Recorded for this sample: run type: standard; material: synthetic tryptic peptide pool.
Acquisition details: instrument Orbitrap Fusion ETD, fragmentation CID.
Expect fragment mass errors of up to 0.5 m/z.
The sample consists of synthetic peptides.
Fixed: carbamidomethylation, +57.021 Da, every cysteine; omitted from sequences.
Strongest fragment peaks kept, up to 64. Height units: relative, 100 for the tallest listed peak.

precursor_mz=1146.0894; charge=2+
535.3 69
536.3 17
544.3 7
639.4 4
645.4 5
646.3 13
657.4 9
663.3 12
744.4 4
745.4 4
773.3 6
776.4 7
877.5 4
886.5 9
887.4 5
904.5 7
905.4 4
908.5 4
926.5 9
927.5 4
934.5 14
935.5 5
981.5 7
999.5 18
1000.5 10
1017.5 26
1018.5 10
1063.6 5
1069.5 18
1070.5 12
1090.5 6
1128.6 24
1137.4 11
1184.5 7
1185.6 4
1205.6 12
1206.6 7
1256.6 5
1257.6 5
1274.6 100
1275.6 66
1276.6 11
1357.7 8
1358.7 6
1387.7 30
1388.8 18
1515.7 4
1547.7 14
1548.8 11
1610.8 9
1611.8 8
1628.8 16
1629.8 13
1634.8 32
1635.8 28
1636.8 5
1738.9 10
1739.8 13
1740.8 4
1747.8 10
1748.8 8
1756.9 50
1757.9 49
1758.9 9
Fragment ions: {"535.3": "y4", "663.3": "y5", "776.4": "y6", "877.5": "y7", "934.5": "y8", "1063.6": "y9", "1274.6": "y11", "1387.7": "y12", "1547.7": "y13", "1634.8": "y14", "1747.8": "y15", "544.3": "b5", "657.4": "b6", "744.4": "b7", "904.5": "b8", "1017.5": "b9", "1357.7": "b12", "1515.7": "b14", "1628.8": "b15", "1756.9": "b16", "645.4": "y5-H2O", "646.3": "y5-NH3", "1256.6": "y11-H2O", "639.4": "b6-H2O", "886.5": "b8-H2O", "999.5": "b9-H2O", "1610.8": "b15-H2O", "1738.9": "b16-H2O", "1739.8": "b16-NH3", "1137.4": "parent-H2O^2", "536.3": "y4 iso1", "905.4": "b8 iso1", "935.5": "y8 iso1", "1000.5": "b9-H2O iso1", "1018.5": "b9 iso1", "1275.6": "y11 iso1", "1358.7": "b12 iso1", "1388.8": "y12 iso1", "1548.8": "y13 iso1", "1629.8": "b15 iso1", "1635.8": "y14 iso1", "1740.8": "b16-NH3 iso1", "1748.8": "y15 iso1", "1757.9": "b16 iso1"}
Sequence: DTTIIISCLPNEGTLQPYQK, almost certain
Elemental formula: C100H163N25O34S | Calculated mass: 2290.1515 Da | Explained intensity: 82% | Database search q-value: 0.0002 | Peptide ends: one end was not made by the enzyme | Residues whose order the peaks leave open: D1-I5, P10-N11, P17-K20